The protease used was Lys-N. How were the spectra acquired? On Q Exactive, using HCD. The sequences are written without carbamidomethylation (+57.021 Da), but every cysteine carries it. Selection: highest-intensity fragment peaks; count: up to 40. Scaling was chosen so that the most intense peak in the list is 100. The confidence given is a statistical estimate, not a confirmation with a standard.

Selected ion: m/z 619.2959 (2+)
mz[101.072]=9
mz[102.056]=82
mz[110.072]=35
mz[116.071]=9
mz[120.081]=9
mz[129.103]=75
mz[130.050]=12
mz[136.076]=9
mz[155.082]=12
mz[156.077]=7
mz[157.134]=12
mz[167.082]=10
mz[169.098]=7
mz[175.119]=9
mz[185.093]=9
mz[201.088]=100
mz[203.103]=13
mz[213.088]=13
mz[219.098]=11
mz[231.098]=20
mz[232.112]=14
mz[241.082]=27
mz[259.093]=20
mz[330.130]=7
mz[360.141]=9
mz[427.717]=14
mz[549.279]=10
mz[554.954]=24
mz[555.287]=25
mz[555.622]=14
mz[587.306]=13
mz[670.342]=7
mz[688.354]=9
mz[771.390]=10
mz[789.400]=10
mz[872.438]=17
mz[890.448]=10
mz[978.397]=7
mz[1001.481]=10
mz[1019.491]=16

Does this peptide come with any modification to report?
No modifications to list.

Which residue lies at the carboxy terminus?
It is alanine (A).

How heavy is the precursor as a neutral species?
The neutral mass is 1236.577 Da, from (m/z − 1.00728) × 2.

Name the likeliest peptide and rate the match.
KTVEETTTEEA [very strong]

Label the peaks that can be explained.
ion	m/z
E immonium	102.056
y2-H2O	201.088
y2	219.098
y3-H2O	330.130
int. EET	360.141
b5	587.306
b6-H2O	670.342
b6	688.354
b7-H2O	771.390
b7	789.400
b8-H2O	872.438
b8	890.448
b9-H2O	1001.481
b9	1019.491